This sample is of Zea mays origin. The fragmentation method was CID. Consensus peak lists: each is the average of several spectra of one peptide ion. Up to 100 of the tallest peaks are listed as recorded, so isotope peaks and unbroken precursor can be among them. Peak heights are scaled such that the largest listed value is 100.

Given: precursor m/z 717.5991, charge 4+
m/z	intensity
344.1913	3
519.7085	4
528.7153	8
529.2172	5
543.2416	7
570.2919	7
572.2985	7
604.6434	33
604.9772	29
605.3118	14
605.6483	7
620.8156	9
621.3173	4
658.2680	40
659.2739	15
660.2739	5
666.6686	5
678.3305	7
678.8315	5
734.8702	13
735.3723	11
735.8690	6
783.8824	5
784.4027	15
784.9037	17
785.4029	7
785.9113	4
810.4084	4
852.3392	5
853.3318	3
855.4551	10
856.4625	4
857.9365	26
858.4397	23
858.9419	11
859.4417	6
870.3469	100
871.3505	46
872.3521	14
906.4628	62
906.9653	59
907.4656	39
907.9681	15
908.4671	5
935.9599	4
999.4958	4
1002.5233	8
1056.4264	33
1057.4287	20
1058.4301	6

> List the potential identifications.
RPSSDDPDWPFVLDTHFSANHLSVK
P(correct): 99%
Alternative assignments: nothing close

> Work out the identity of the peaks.
* 870.3469 = b8
* 906.4628 = y16(2+)
* 906.9653 = y16(2+)+i
* 871.3505 = b8+i
* 658.2680 = b6
* 907.4656 = y16(2+)+2i
* 1056.4264 = b9
* 604.6434 = y16(3+)
* 604.9772 = y16(3+)+i
* 857.9365 = y15(2+)
* 858.4397 = y15(2+)+i
* 1057.4287 = b9+i
* 784.9037 = y14(2+)+i
* 784.4027 = y14(2+)
* 659.2739 = b6+i
* 907.9681 = y16(2+)+3i
* 605.3118 = y16(3+)+2i
* 872.3521 = b8+2i
* 734.8702 = y13(2+)
* 858.9419 = y15(2+)+2i
* 735.3723 = y13(2+)+i
* 855.4551 = y8
* 620.8156 = y11(2+)
* 528.7153 = b9(2+)
* 1002.5233 = y9
* 543.2416 = b5
* 572.2985 = y15(3+)
* 785.4029 = y14(2+)+2i
* 678.3305 = y12(2+)
* 605.6483 = y16(3+)+3i
* 570.2919 = y10(2+)
* 859.4417 = y15(2+)+3i
* 1058.4301 = b9+2i
* 735.8690 = y13(2+)+2i
* 678.8315 = y12(2+)+i
* 666.6686 = y17(3+)
* 852.3392 = b8-H2O
* 660.2739 = b6+2i
* 529.2172 = b9(2+)+i
* 856.4625 = y8+i
* 999.4958 = y17(2+)
* 519.7085 = b9-H2O(2+)
* 621.3173 = y11(2+)+i
* 785.9113 = y14(2+)+3i
* 853.3318 = b8-H2O+i
* 344.1913 = int(PFV)

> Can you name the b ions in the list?
b5, b6, b8 and b9.

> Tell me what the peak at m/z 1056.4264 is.
At m/z 1056.4264 the ion is b9, which denotes the first 9 residues (RPSSDDPDW), charge 1+.

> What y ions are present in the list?
y8, y9, y10, y11, y12, y13, y14, y15, y16 and y17.